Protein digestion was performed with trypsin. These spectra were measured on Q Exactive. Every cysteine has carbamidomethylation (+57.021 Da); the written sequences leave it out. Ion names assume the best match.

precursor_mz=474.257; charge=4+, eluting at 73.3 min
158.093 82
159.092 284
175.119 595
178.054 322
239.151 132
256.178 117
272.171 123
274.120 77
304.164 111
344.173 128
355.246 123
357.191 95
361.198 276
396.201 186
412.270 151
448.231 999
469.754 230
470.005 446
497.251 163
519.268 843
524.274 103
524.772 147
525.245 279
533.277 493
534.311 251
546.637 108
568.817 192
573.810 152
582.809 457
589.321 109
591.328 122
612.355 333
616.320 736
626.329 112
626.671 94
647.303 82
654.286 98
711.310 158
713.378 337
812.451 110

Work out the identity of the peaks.
175.119 y1 +R | 361.198 y2 +W | 448.231 y3 +S | 519.268 y4 +A | 616.320 y5 +P | 713.378 y6 +P | 357.191 y6(2+) | 812.451 y7 +V | 534.311 y9(2+) +VR | 612.355 y11(2+) +GV | 546.637 y14(3+) +REE | 589.321 y15(3+) +Q | 591.328 b10(2+) | 158.093 y1-NH3 | 344.173 y2-NH3 | 396.201 b3-NH3 | 525.245 b4-NH3 | 654.286 b5-NH3 | 711.310 b6-NH3 | 533.277 b9-NH3(2+) | 582.809 b10-NH3(2+) | 469.754 prec-H2O(4+) | 470.005 prec-NH3(4+) | 256.178 int(VR) | 274.120 int(SW) | 355.246 int(VVR) | 412.270 int(GVVR) | 159.092 immonium W

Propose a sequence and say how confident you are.
QQREEGVVRVPPASWR
Match confidence: 99%
Alternative assignments: nothing close

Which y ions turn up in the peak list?
y1, y2, y3, y4, y5, y6, y7, y9, y11, y14 and y15.

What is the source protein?
Uncharacterized protein (LtaPh_1612200, A0A640KCQ4, Leishmania tarentolae), residues 476 to 491.